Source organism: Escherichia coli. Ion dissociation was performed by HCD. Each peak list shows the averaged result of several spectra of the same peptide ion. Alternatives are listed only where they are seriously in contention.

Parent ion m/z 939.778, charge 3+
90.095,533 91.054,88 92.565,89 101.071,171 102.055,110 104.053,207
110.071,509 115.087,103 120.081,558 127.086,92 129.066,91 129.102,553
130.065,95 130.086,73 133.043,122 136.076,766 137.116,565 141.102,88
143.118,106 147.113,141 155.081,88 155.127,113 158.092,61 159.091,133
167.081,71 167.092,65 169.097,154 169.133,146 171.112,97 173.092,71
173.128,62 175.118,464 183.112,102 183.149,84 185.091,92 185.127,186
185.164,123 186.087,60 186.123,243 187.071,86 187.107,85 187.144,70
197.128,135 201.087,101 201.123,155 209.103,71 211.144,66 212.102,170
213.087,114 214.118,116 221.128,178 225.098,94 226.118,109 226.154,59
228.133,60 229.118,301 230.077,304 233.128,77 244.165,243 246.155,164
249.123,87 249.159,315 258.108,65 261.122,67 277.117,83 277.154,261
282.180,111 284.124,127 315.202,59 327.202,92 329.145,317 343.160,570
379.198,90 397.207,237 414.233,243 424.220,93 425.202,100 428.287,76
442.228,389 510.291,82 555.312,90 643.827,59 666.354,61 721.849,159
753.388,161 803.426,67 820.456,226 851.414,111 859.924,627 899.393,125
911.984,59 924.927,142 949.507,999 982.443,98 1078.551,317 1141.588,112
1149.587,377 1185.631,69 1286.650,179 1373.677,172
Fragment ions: 102.06 (imm E) | 110.07 (imm H) | 120.08 (imm F) | 133.04 (imm C(cam)) | 158.09 (y1-NH3) | 175.12 (y1) | 201.12 (a2) | 229.12 (b2) | 327.20 (internal-NVL) | 329.15 (internal-DNV) | 343.16 (b3) | 397.21 (internal-AEPV) | 414.23 (a4) | 424.22 (b4-H2O) | 425.20 (b4-NH3) | 442.23 (b4) | 555.31 (b5) | 643.83 (y12++) | 666.35 (y6) | 753.39 (y7) | 924.93 (y17++) | 949.51 (y9) | 982.44 (y18++) | 1078.55 (y10) | 1149.59 (y11) | 1286.65 (y12) | 1373.68 (y13)
Peptide: IDNVLVCPN[Deamidated]SN[Deamidated]C[Carbamidomethyl]ISHAEPVSSSFAVR (0.99)
Elemental formula: C119H189N33O42S2
Calculated mass: 2816.3109 Da
Protein: Aspartate carbamoyltransferase regulatory chain (pyrI, P0A7F3)
Protein's organism: Escherichia coli